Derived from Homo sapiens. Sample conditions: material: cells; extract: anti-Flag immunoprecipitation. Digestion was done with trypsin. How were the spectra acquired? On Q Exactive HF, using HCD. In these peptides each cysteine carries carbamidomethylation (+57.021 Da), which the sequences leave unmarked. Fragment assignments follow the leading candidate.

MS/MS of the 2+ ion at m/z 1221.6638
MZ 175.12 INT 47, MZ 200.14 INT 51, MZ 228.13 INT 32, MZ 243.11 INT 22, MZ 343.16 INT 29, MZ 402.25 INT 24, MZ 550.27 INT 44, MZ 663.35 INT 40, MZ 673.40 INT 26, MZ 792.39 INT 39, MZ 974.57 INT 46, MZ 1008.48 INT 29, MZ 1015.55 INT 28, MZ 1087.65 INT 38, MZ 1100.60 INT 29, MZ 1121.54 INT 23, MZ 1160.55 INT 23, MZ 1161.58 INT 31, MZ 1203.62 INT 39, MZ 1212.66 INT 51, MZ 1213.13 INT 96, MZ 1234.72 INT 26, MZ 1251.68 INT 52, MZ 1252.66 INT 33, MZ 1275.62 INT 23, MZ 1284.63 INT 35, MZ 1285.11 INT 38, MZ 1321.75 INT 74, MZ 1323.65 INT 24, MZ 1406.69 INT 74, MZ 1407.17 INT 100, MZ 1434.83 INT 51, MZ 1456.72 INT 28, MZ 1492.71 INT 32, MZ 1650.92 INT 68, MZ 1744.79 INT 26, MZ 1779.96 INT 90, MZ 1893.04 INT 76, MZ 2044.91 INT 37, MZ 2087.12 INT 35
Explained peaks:
ion	m/z
y1 +R	175.12
y3 +NI	402.25
y6 +TGI	673.40
y9 +STL	974.57
y10 +L	1087.65
y11 +F	1234.72
y12 +S	1321.75
y13 +L	1434.83
y15 +SE	1650.92
y16 +E	1779.96
y17 +L	1893.04
y18++ +H	1015.55
y19 +G	2087.12
y20++ +L	1100.60
b2 +NQ	243.11
b5 +LGH	550.27
b6 +L	663.35
b7 +E	792.39
b9 +SE	1008.48
precursor-H2O++	1212.66
precursor-NH3++	1213.13
int IN-CO	200.14
int IN	228.13
Peptide call: NQLGHLESELSFLSTLTGINIR (almost certain)
PTMs: none
Calculated mass: 2441.2914 Da
Error: +8.8 ppm
Cleavages seen: 14 of 21
Residues whose order the peaks leave open: N1-Q2, S8-E9, S14-L16, T17-I19, N20-I21